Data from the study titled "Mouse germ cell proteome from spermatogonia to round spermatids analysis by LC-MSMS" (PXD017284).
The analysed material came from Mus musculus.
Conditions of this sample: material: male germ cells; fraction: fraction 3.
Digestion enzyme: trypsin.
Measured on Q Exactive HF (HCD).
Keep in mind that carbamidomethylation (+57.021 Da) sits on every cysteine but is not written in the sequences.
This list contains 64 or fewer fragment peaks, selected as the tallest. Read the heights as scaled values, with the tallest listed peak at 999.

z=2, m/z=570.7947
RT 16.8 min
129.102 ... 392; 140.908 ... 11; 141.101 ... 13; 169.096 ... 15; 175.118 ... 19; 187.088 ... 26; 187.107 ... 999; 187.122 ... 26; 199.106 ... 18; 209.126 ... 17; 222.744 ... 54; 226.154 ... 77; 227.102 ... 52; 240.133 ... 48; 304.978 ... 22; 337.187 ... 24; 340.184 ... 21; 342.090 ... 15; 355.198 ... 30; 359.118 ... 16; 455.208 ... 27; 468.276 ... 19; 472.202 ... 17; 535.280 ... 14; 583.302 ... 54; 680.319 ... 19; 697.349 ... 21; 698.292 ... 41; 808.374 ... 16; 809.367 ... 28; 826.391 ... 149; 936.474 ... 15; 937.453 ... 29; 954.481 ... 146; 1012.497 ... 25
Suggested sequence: KPELDNEKPA (prob. 0.99)
Mods: none
Formula: C49H81N13O18
Mass error: -6.5 ppm
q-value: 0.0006
Protein's organism: Mus musculus
Measured neutral mass: 1139.575 Da
Termini: one end was not made by the enzyme
Order taken from the database: P9-A10
Identified fragments: 187.11 -> y2, 826.39 -> b7, 954.48 -> b8, 226.15 -> b2, 583.30 -> b5, 227.10 -> internal-PE, 698.29 -> internal-PELDNE, 355.20 -> b3, 937.45 -> b8-NH3, 809.37 -> b7-NH3, 1012.50 -> y9, 337.19 -> b3-H2O, 697.35 -> b6, 340.18 -> internal-PEL, 468.28 -> b4, 680.32 -> b6-NH3, 199.11 -> internal-PE-CO, 209.13 -> b2-NH3, 472.20 -> internal-ELDN, 359.12 -> internal-DNE, 808.37 -> b7-H2O, 936.47 -> b8-H2O, 169.10 -> y2-H2O